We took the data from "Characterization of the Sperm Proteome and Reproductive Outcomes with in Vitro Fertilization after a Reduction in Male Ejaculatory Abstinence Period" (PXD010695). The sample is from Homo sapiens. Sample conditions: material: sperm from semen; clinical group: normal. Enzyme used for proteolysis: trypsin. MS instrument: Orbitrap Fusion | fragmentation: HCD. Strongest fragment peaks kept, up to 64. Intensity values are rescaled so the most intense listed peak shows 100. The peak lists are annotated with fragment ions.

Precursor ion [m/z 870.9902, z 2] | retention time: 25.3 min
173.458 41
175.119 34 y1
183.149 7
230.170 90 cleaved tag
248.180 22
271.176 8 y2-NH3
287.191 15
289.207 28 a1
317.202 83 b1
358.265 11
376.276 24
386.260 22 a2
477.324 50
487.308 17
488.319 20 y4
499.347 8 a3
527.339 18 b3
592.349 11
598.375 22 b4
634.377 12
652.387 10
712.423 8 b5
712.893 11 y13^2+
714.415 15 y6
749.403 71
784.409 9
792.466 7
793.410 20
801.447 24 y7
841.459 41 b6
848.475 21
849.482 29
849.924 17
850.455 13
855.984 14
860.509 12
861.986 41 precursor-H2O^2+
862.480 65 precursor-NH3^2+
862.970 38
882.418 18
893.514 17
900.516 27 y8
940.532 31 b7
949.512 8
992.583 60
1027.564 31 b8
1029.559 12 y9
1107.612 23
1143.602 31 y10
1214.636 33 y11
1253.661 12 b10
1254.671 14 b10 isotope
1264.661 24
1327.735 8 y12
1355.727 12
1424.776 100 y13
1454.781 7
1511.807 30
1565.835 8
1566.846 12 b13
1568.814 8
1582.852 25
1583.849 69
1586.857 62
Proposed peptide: (tmt)-SPLANEVSPETVLR [0.99]
Modified residues: a TMT 6/10/11-plex tag on the N-terminus
Theoretical neutral mass: 1739.9621 Da
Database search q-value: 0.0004
Species: Homo sapiens